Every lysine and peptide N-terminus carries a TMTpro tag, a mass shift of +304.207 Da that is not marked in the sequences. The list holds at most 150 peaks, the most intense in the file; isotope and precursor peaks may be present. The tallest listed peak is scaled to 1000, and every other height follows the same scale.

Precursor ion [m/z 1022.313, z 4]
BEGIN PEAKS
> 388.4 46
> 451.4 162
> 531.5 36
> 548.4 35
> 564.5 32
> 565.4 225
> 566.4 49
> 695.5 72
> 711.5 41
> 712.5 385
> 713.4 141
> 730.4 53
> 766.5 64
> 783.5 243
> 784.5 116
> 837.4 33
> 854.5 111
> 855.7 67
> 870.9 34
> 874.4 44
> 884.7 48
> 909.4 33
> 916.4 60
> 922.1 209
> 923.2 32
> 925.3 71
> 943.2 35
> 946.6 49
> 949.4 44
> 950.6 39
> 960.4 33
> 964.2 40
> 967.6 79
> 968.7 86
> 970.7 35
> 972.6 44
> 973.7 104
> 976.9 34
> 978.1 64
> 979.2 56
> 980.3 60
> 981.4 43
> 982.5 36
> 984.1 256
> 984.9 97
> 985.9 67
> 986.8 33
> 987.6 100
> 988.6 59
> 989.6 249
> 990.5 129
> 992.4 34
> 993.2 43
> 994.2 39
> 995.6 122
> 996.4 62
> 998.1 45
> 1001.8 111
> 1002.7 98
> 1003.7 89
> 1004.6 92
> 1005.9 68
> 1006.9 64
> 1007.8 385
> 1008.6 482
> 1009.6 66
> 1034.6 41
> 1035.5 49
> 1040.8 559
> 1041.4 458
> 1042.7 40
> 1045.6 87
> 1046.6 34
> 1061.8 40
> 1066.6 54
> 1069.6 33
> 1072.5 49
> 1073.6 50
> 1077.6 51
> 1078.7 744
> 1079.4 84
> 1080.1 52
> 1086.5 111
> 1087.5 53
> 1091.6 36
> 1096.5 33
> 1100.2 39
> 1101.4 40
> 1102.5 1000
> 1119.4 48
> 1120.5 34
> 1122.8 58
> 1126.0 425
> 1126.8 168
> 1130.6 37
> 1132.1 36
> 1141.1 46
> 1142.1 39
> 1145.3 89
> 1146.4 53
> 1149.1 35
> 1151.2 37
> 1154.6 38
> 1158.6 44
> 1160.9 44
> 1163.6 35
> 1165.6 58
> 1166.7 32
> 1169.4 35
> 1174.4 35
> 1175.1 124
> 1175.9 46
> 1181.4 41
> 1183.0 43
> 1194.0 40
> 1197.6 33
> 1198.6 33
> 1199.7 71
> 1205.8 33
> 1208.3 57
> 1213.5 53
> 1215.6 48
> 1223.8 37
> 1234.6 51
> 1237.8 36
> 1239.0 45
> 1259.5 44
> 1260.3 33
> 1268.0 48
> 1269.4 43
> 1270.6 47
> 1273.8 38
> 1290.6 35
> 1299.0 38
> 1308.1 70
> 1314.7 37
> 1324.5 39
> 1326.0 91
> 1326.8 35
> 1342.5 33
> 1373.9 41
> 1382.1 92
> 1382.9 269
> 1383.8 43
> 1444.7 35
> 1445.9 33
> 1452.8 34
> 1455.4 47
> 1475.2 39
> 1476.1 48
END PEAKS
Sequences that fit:
- DLVELDPEVEGTKPSATEMIWAVLAAFNK (prob. 99%)
Modifications: only the fixed ones; Theoretical neutral mass: 4085.2217 Da; Protein match: Golgi phosphoprotein 3-like (GOLPH3L, Q9H4A5); Observed mass: 4085.223 Da; Order not fixed by the main ion series: D1-D6, P7-V9, E10-A16, T17-M19, W21-A22
Assignments: y1 +K = 451.4, y2 +N = 565.4, y3 +F = 712.5, y4 +A = 783.5, y5 +A = 854.5, y6 +L = 967.6, y7 +V = 1066.6, b6 = 989.6, b9 +PEV = 1314.7, b16^2+ = 1145.3, b19^2+ +TEM = 1326.0, b20^2+ +I = 1382.1, y2 M+1 = 566.4, y3 M+1 = 713.4, y4 M+1 = 784.5, y5 M+1 = 855.7, b6 M+1 = 990.5

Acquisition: Biological source: Homo sapiens. The sample: strain: HEK293T; material: cultured cells; extract: AHA-labelled newly synthesized proteins, streptavidin enrichment. Enzyme used for proteolysis: trypsin. Acquisition: CID on Orbitrap Fusion Lumos. MS2 resolution: low (0.5 m/z tolerance).